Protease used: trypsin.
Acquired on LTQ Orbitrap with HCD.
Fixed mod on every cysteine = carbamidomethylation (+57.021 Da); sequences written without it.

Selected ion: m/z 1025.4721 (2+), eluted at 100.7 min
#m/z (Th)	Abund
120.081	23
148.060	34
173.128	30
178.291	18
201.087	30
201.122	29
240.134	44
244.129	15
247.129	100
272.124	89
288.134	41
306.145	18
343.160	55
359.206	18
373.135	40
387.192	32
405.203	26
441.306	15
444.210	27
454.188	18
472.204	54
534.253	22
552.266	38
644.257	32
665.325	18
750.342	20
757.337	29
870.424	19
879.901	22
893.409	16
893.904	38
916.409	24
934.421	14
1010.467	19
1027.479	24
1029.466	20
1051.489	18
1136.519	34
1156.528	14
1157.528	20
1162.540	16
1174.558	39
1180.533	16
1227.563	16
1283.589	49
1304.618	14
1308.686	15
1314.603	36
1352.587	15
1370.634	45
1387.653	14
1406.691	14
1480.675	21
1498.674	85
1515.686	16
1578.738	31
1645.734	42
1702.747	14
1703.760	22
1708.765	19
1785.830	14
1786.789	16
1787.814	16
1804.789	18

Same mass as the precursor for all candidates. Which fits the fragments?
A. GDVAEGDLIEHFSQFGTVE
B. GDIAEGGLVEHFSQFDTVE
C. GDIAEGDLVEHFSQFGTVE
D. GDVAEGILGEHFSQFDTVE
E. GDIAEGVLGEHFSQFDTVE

A, that is, GDVAEGDLIEHFSQFGTVE.

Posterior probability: 0.99
Marked peaks: 247.13 is y2, 272.12 is b3, 1498.67 is b14, 343.16 is b4, 472.20 is b5, 1283.59 is b12, 1370.63 is b13, 1645.73 is b15, 288.13 is internal FGT-H2O, 373.14 is internal AEGD, 552.27 is y5, 893.90 is b17-NH3^2+, 1136.52 is b11, 148.06 is y1, 387.19 is y4-H2O, 644.26 is b7, 1578.74 is y14, 201.09 is internal AE, 173.13 is internal TV-CO, 201.12 is internal TV, 757.34 is b8, 444.21 is a5, 405.20 is y4, 120.08 is F immonium, 1703.76 is b16 M+1, 534.25 is y5-H2O, 1480.68 is b14-H2O, 750.34 is y7-NH3, 870.42 is b9, 1051.49 is y9, 306.15 is internal FGT, 454.19 is b5-H2O, 893.41 is b17-H2O^2+, 1786.79 is b17-NH3, 1180.53 is y10, 244.13 is a3, 1785.83 is b17-H2O, 1406.69 is y12, 1702.75 is b16